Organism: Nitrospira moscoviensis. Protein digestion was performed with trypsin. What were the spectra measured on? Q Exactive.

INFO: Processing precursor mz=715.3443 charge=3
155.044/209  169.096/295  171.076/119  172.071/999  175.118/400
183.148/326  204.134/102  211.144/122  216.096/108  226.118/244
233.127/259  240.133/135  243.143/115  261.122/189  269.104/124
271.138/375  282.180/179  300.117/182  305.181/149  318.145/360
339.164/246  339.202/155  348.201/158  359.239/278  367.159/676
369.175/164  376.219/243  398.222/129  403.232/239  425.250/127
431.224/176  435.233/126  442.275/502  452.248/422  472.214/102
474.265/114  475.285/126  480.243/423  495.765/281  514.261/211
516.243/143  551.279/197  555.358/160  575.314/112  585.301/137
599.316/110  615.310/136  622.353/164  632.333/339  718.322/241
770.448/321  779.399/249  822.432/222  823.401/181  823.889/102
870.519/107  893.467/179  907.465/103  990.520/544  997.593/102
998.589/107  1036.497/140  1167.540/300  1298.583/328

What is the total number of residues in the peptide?
It contains 19 residues.

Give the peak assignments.
175.118: y1 | 359.239: y3 | 474.265: y4 | 575.314: y5 | 632.333: y6 | 779.399: y7 | 907.465: y8 | 1036.497: y9 | 1167.540: y10 | 1298.583: y11 | 718.322: y12^2 | 172.071: b2 | 271.138: b3 | 615.310: y6-NH3 | 155.044: b2-NH3 | 480.243: b9-H2O^2 | 243.143: a3 | 348.201: internal-PLH

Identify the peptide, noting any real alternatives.
GNVIDPLHMMEQFGTDALR
Estimated probability: 0.99
Lower-ranked matches: -

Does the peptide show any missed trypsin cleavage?
No, none.

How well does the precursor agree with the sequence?
Expected m/z 715.3470; deviation -3.7 ppm.

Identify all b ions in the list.
b2 and b3.